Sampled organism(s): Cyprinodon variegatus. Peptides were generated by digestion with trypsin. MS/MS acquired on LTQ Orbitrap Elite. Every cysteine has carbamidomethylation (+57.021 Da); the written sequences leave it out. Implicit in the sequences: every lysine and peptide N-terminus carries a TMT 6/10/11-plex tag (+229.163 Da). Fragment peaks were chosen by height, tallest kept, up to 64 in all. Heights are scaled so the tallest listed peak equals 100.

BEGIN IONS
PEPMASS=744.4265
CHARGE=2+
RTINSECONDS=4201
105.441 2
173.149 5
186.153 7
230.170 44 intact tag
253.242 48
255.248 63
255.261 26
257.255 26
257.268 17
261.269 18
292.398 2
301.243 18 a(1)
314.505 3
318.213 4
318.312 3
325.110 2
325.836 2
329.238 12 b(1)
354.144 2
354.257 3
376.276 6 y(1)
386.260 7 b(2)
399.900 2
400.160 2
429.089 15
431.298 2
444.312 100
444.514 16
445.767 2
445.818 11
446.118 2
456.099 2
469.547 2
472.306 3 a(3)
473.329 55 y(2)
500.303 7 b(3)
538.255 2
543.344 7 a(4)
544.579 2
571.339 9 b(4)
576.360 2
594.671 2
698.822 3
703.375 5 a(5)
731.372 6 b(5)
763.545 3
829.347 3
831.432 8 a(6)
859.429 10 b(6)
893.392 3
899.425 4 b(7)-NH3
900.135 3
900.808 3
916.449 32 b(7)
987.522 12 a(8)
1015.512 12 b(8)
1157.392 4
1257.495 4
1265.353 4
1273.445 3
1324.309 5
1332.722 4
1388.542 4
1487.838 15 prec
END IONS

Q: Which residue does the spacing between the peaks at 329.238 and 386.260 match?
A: It works out to 57.022, which fits glycine (G) (residue mass 57.021).

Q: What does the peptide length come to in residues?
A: The peptide has 10 residues.

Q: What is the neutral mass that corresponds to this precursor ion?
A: Multiplying (m/z − 1.00728) by 2 gives a neutral mass of 1486.838 Da.

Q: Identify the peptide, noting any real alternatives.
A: VGNACQGVPK [99%]

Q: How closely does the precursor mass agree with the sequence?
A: The calculated m/z equals 744.4239; accordingly, the error equals +3.5 ppm.

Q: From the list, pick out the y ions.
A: y1 and y2.